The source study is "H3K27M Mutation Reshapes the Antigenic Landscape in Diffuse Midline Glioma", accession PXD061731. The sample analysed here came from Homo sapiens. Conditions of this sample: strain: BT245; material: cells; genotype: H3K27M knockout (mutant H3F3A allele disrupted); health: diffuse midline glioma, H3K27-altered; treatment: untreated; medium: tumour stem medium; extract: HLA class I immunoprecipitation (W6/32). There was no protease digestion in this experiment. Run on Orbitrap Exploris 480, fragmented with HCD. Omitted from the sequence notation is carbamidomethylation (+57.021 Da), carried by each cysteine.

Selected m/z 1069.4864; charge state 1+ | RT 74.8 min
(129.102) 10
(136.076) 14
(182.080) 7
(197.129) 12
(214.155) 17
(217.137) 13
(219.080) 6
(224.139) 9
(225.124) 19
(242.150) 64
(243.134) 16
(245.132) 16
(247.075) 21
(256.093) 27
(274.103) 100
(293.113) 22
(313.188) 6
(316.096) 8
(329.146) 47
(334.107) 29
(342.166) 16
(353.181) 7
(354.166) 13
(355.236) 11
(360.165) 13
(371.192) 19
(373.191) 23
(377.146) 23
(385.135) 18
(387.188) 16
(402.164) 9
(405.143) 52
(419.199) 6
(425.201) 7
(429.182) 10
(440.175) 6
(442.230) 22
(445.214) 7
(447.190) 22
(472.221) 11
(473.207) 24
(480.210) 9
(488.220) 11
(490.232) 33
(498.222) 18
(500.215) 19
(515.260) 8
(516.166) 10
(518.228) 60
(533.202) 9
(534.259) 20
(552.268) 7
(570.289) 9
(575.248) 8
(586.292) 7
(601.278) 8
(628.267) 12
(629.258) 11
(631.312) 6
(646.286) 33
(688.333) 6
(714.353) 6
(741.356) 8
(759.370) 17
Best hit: ASDMLQLEY
P(correct): 99%
Chemical formula: C46H72N10O17S
Precursor mass error: -0.6 ppm
Intensity explained: 49%
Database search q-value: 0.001
Order taken from the database: A1-D3
Fragment ions: [(136.076, "imm Y"), (182.080, "y1+"), (274.103, "b3+"), (293.113, "y2-H2O+"), (316.096, "SDM-H2O internal"), (334.107, "SDM internal"), (353.181, "QLE-H2O internal"), (355.236, "LQL internal"), (371.192, "QLE internal"), (373.191, "MLQ internal"), (377.146, "a4+"), (405.143, "b4+"), (447.190, "SDML internal"), (488.220, "DMLQ internal"), (490.232, "a5+"), (500.215, "b5-H2O+"), (518.228, "b5+"), (534.259, "y4-H2O+"), (552.268, "y4+"), (629.258, "b6-NH3+"), (646.286, "b6+"), (741.356, "b7-H2O+"), (759.370, "b7+")]